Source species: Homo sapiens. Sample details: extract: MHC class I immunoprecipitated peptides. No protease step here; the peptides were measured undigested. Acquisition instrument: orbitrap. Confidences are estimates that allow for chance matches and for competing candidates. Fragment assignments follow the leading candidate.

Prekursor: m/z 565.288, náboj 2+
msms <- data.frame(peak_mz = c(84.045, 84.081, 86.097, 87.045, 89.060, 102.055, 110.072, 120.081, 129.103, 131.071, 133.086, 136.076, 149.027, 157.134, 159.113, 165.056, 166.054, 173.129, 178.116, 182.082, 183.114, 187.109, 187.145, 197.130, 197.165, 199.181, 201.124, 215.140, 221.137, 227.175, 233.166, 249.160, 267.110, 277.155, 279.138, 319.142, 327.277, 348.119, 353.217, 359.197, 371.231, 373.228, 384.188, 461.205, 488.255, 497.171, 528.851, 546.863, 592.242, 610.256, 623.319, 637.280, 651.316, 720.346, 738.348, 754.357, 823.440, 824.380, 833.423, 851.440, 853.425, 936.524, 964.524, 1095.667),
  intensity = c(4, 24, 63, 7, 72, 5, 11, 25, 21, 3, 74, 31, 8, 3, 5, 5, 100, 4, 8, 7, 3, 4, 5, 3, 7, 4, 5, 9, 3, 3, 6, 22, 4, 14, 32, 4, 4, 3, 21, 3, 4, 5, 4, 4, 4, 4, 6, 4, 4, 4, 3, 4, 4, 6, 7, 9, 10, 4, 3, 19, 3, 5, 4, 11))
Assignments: 84.081 (Imm-K-NH3); 86.097 (Imm-L/I); 102.055 (y1-CH4SO); 136.076 (Imm-Y); 166.054 (y1); 215.140 (y2-CH4SO); 279.138 (y2); 373.228 (b3); 488.255 (b4); 497.171 (internal MDYS); 623.319 (a5); 651.316 (b5); 720.346 (b6-H2O); 738.348 (b6); 823.440 (a7); 833.423 (b7-H2O); 851.440 (b7); 936.524 (a8); 964.524 (b8)
Top candidate: KIMDYSLLM[Oxidation]
Est. probability: 0.99
PTMs: oxidation on M9
Theoretical neutral mass: 1128.5559 Da
Bond coverage: 6 of 8
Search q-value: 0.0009
Measured neutral mass: 1128.561 Da
Order taken from the database: K1-M3